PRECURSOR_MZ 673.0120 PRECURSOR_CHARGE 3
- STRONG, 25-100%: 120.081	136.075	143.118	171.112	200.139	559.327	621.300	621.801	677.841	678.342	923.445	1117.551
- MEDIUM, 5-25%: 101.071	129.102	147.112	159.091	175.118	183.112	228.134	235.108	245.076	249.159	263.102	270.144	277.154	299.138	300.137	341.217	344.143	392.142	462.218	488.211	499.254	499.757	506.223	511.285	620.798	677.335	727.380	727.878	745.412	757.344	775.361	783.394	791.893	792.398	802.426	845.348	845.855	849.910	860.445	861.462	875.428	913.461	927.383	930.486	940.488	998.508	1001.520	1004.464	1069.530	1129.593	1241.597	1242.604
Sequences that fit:
  AGFTEPTAIQAQGWPMALK (near certain, 99%)
Molecular formula: C92H141N23O26S | Matched intensity: 31% | Residues the ladder does not order: A1-E5, P6-A8, I9-Q10, P15-L18
Explained peaks: 101.071 is a(2), 120.081 is imm F, 129.102 is y(1)-18, 147.112 is y(1), 159.091 is imm W, 270.144 is internal PTA, 300.137 is internal PMA, 488.211 is b(5)-18, 506.223 is b(5), 511.285 is internal PTAIQ, 559.327 is y(5), 745.412 is y(6), 757.344 is b(8)-18, 775.361 is b(8), 802.426 is y(7), 913.461 is y(8)-17, 930.486 is y(8), 1001.520 is y(9), 1069.530 is b(11)-18

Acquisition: organism=Marchantia polymorpha. Conditions of this sample: run type: fraction series; material: thallus with rhizoids; pooled conditions: Tak-1, Tak-2, Mpfer-1, Mpmri-1; extract: strong cation exchange fractionation; fraction: SCX fraction 8. The protein sample was treated with trypsin for digestion. Precursors were fragmented using HCD; instrument: Q Exactive Plus.